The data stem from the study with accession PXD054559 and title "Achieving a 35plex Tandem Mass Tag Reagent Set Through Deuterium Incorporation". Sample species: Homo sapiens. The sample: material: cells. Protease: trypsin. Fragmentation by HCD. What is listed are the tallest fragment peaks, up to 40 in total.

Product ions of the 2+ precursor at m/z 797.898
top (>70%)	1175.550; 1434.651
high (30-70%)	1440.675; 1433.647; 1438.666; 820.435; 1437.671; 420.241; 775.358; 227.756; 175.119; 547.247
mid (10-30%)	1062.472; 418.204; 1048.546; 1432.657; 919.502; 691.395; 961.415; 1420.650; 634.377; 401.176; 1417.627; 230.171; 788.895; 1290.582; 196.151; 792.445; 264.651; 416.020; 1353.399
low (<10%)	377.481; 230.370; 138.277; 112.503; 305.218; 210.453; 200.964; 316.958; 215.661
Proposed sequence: [+304.2071]-DLTGEVEENER
Assignment confidence: almost certain, 99%
Calculated monoisotopic mass: 1593.7807 Da; Bond coverage: 9 of 10; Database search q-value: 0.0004; Protein: Synergin gamma (SYNRG, Q9UMZ2); Location: 1116-1126; Protein's organism: Homo sapiens; Measured neutral mass: 1593.781 Da
Explained peaks: 175.119 [y1]; 401.176 [y3-NH3]; 418.204 [y3]; 420.241 [b1]; 547.247 [y4]; 634.377 [b3]; 691.395 [b4]; 775.358 [y6]; 788.895 [parent-H2O 2+]; 792.445 [a5]; 820.435 [b5]; 919.502 [b6]; 961.415 [y8]; 1048.546 [b7]; 1062.472 [y9]; 1175.550 [y10]